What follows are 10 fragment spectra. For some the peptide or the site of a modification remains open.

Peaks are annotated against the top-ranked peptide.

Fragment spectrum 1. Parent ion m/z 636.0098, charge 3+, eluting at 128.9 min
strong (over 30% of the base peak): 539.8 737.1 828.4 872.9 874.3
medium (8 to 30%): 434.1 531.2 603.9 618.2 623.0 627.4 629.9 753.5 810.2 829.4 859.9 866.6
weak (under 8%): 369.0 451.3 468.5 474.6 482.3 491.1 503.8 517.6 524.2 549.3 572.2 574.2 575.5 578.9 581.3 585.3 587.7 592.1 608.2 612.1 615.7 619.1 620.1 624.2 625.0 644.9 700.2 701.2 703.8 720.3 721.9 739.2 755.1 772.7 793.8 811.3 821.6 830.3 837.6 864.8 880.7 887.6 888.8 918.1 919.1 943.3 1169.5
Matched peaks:
y5 700.2
y6 +Q 828.4
y7 +D 943.3
y9 +PE 1169.5
b1 +[TMTpro]-E 434.1
b2 +F 581.3
b6²⁺ 539.8
b7²⁺ +Q 603.9
b9²⁺ +PW[Oxidation] 753.5
b10²⁺ +L 810.2
b11²⁺ +L 866.6
b6-NH3²⁺ or b6-H2O²⁺ 531.2
y11²⁺ or b3 737.1
p-H2O³⁺ 629.9
y5 iso1 701.2
y6 iso1 829.4
Putative peptide: [TMTpro]-EFRPEDQPW[Oxidation]LLR
How sure: likely

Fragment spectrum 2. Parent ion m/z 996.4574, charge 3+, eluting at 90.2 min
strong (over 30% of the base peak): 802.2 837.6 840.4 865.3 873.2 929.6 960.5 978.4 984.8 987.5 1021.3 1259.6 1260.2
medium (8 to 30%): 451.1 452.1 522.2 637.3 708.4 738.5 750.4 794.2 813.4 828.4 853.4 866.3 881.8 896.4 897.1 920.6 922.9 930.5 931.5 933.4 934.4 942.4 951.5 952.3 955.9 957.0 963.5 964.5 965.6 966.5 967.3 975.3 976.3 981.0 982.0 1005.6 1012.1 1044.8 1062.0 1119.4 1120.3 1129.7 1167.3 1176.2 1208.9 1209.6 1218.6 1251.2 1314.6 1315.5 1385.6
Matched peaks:
y4 522.2
y5 +D 637.3
y6 +L 750.4
y7 +D 865.3
y8 +L 978.4
y9 +C[+47.9847] 1129.7
y11 +AN 1314.6
y12 +A 1385.6
y16²⁺ 922.9
y18²⁺ +ED 1044.8
b12²⁺ 802.2
b13²⁺ +A 837.6
b14²⁺ +A 873.2
b16²⁺ +NC[+47.9847] 1005.6
b17²⁺ +L 1062.0
b18²⁺ +D 1119.4
b19²⁺ +L 1176.2
b13-H2O²⁺ 828.4
b19-H2O²⁺ 1167.3
y7 iso1 866.3
y11 iso1 1315.5
Putative peptide: [+304.2071]-LHGADTEDSEDQAANC[+47.9847]LDLDFVTR
How sure: possible

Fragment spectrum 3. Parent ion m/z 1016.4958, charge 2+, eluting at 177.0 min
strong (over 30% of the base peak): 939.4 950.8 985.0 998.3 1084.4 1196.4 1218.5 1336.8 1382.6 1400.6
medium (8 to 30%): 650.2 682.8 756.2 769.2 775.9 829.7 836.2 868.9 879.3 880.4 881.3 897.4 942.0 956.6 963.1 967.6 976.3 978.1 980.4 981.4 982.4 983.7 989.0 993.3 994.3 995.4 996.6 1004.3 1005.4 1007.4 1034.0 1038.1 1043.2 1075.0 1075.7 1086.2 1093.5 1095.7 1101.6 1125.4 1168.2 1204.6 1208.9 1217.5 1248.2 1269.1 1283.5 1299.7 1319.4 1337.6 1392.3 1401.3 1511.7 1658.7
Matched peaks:
y5 650.2
y7 +SV 836.2
y10 +AGE 1093.5
b4 769.2
b6 +GL 939.4
b9 +AGE 1196.4
b10 +S 1283.5
b11 +V 1382.6
b12 +E 1511.7
b13 +F 1658.7
a7 982.4
p-H2O²⁺ 1007.4
Putative peptide: [TMTpro]-YGEDGLAGESVEFQNL
How sure: likely

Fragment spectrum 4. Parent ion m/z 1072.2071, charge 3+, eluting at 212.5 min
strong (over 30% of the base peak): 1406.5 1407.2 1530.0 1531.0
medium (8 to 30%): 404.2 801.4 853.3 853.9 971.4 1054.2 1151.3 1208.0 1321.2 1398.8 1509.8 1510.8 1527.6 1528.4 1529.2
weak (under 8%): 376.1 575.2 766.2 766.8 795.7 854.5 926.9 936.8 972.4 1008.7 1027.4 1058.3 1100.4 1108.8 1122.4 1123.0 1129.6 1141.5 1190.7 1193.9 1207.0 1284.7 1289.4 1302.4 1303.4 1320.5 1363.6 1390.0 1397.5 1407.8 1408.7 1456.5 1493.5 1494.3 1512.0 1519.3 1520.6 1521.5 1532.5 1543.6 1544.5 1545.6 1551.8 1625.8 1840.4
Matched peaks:
y5 575.2
y7 +PE 801.4
y9 +GL 971.4
y10 +E 1100.4
y13 +FYV 1509.8
y16²⁺ +PE[Cation:Na]D 936.8
y18²⁺ +SF 1054.2
y24²⁺ 1406.5
b1 +[TMTpro]-V 404.2
b12²⁺ 853.9
b13²⁺ +F 926.9
b14²⁺ +Y 1008.7
b16²⁺ +VE 1122.4
b17²⁺ +G 1151.3
b18²⁺ +L 1208.0
b22²⁺ 1398.8
b24²⁺ +PF 1520.6
a1 376.1
y9 iso1 972.4
y13 iso1 1510.8
Putative peptide: [TMTpro]-VPFALFESFPEDFYVEGLPEGVPFR with a sodium ion in place of a proton (+21.982 Da) (unlocalised)
How sure: possible

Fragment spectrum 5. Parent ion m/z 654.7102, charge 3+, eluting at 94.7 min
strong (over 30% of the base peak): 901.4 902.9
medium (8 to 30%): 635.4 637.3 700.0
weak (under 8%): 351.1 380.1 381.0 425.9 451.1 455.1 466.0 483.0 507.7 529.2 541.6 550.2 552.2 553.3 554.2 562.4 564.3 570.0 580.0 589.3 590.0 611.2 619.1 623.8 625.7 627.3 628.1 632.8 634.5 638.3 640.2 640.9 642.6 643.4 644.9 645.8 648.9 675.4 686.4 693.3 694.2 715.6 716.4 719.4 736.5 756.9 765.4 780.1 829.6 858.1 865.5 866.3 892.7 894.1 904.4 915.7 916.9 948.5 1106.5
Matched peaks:
y1 +K[TMTpro] 451.1
y3 +EL 693.3
y6²⁺ +SPD[Cation:Na] 507.7
y11²⁺ 780.1
b4 736.5
b9²⁺ 635.4
b10²⁺ +E 700.0
y3 iso1 694.2
Putative peptide: [TMTpro]-VQFGVLSPDELK[TMTpro] with a sodium ion in place of a proton (+21.982 Da); the site is not settled
How sure: possible

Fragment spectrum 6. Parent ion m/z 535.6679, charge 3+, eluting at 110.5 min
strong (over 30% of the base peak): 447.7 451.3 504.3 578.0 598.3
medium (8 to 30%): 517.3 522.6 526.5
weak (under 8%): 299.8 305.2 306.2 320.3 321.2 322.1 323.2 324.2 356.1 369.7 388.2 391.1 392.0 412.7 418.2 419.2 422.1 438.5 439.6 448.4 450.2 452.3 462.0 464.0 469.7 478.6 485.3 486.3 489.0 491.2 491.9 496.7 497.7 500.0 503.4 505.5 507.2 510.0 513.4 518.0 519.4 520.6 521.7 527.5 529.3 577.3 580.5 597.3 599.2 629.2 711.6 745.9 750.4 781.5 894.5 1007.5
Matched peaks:
y1 +K[TMTpro] 451.3
y2 +F 598.3
y3 +L 711.6
b4 781.5
b5 +L 894.5
b5²⁺ 447.7
b6²⁺ +L 504.3
b7²⁺ +F 578.0
y1 iso1 452.3
y2 iso1 599.2
Putative peptide: [TMTpro]-AIYELLFK[TMTpro]
How sure: confident
Modifications: a TMTpro tag on the N-terminus and a TMTpro tag on K8
Bonds covered: 4 of 7
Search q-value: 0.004

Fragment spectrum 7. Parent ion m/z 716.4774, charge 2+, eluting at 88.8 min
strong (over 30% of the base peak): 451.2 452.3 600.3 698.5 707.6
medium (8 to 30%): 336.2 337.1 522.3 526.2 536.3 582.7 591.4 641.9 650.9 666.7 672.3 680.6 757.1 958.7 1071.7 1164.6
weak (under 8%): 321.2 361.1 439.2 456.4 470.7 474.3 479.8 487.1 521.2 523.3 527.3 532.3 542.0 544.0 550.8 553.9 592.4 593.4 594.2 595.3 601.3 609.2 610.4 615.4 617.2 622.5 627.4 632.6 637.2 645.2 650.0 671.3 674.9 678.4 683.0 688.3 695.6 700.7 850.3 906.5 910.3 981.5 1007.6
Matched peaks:
y3 +QTI 361.1
y4 +L 474.3
y5 +K[TMTpro] 906.5
y6 +T 1007.6
b5 526.2
b6 +K[TMTpro] 958.7
b7 +L 1071.7
b7²⁺ 536.3
b8²⁺ +Q 600.3
b9²⁺ +T 650.9
p-H2O²⁺ 707.6
Putative peptide: VLIVTK[TMTpro]LQTI
How sure: confident
Modifications: a TMTpro tag on K6
Bonds covered: 6 of 9
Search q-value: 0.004
Organism: Mus musculus

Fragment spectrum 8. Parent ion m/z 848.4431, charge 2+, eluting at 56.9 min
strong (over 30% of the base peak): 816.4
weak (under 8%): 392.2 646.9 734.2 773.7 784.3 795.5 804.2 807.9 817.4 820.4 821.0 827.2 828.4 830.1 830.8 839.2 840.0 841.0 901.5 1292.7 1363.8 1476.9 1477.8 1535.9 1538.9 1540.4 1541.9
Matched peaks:
y7 773.7
b8 1292.7
b9 +A 1363.8
Putative peptide: [TMTpro]-SM[Oxidation]QQQQQLASAR
How sure: probable
Modifications: a TMTpro tag on the N-terminus and oxidation on M2
Bonds covered: 3 of 11
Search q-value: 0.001
Organism: Mus musculus

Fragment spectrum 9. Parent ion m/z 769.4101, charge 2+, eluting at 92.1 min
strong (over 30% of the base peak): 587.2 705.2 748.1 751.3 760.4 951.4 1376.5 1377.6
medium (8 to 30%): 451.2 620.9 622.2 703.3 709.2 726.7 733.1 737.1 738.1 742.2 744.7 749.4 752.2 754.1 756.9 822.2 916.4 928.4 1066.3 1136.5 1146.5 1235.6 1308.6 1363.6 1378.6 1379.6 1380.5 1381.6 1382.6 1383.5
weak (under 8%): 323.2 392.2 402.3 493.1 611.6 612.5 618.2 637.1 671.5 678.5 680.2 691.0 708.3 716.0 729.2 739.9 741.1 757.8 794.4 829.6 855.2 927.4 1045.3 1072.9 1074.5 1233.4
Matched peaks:
y3 +VQR 402.3
y5 +AN 587.2
y8 +SLQ[Deamidated] 916.4
y9 +E 1045.3
y10 +T 1146.5
b1 +[TMTpro]-S 392.2
b2 +T 493.1
b3 +E 622.2
b4 +S 709.2
b5 +L 822.2
b6 +Q[Deamidated] 951.4
b8 +AN 1136.5
b9 +V 1235.6
b10 +Q 1363.6
a5 794.4
p-H2O²⁺ 760.4
Putative peptide: [TMTpro]-STESLQ[Deamidated]ANVQR
How sure: confident
Modifications: a TMTpro tag on the N-terminus and deamidation on Q6
Bonds covered: 9 of 10
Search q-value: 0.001
Organism: Mus musculus

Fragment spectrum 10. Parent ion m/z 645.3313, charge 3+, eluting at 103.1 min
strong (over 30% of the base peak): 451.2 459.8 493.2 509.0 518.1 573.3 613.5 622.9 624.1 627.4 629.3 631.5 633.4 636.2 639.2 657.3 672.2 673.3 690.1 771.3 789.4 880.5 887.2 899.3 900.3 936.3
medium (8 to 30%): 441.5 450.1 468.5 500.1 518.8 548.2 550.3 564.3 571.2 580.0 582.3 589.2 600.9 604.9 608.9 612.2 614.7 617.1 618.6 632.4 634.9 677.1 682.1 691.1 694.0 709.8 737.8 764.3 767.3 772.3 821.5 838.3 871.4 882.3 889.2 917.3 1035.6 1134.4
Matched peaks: nothing assigned
Putative peptide: unassigned

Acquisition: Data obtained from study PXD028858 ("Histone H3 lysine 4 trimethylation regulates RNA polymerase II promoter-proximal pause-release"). Sample organism: Mus musculus. Conditions of this sample: strain: E14 embryonic stem cells, DPY30-mAID; material: cells; extract: immunoprecipitate; mixed conditions: vehicle (DMSO) 0 h and auxin 8 h; anti-RNA polymerase II and IgG control pull-downs. Digestion of the proteins employed trypsin. The instrument in this experiment was Orbitrap Fusion Lumos; ions were fragmented by CID. MS2 resolution: low (0.5 m/z tolerance).